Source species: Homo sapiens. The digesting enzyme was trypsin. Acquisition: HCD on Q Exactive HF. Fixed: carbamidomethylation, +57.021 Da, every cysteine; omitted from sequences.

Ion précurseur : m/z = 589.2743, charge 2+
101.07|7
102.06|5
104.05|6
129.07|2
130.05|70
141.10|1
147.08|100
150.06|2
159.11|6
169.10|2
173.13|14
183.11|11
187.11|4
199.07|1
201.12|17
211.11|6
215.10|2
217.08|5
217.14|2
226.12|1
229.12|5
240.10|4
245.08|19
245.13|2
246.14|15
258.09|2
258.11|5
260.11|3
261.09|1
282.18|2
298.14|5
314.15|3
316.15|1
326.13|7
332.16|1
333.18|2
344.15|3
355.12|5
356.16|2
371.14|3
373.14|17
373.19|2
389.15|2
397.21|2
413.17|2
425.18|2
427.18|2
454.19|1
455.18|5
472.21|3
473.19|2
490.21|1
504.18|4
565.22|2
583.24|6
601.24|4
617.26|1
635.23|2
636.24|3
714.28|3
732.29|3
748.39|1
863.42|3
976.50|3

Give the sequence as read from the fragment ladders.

The precursor m/z of 589.2743 at charge 2+ translates to a neutral mass of 1176.534 Da.

y ions: C-terminus first, starting mass water plus a proton (19.018):
y1 147.08: +128.06 = Q
y2 246.14: +99.06 = V
y3 333.18: +87.04 = S
Step from the last y ion to MH+: 844.36 = a stretch that the mass alone does not identify

b ladder (N-terminus first), start = proton (1.007):
b2 229.12: +228.11 = perhaps D + L/I, or E + V, or M + P (order unknown)
b3 344.15: +115.03 = D
b4 473.19: +129.04 = E
b5 601.24: +128.05 = Q
b6 732.29: +131.05 = M

From b 732.29, y 333.18 and the neutral mass: 113.08 = L/I

Sequence with mass gaps: [228.11]DEQMLSVQ. Mass does not tell L from I, so L stands for either.

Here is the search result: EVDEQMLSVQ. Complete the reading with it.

EV accounts for the 228.11 gap (calc. 228.111).
The peptide's calculated mass is 1176.533 Da.

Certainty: very high, 99%
Fragment annotation:
m/z 147.08: y1+
m/z 130.05: y1-NH3+
m/z 245.08: DE internal
m/z 373.14: DEQ internal
m/z 201.12: a2+
m/z 246.14: y2+
m/z 326.13: b3-H2O+
m/z 101.07: Imm-Q
m/z 104.05: Imm-M
m/z 211.11: b2-H2O+
m/z 159.11: SV-CO internal
m/z 583.24: b5-H2O+
m/z 355.12: DEQ-H2O internal
m/z 217.08: DE-CO internal
m/z 229.12: b2+
m/z 102.06: a1+
m/z 258.11: EQ internal
m/z 455.18: b4-H2O+
m/z 504.18: DEQM internal
m/z 601.24: b5+
m/z 240.10: EQ-H2O internal
m/z 187.11: SV internal
m/z 714.28: b6-H2O+
m/z 371.14: EQM-H2O internal
m/z 472.21: VDEQ internal
m/z 314.15: MLS-H2O internal
m/z 344.15: b3+
m/z 732.29: b6+
m/z 260.11: QM internal
m/z 245.13: ML internal
m/z 333.18: y3+
m/z 217.14: ML-CO internal
m/z 169.10: SV-H2O internal
m/z 373.19: QML internal
m/z 129.07: y1-H2O+
m/z 215.10: VD internal
m/z 389.15: EQM internal
m/z 473.19: b4+
m/z 332.16: MLS internal
m/z 316.15: a3+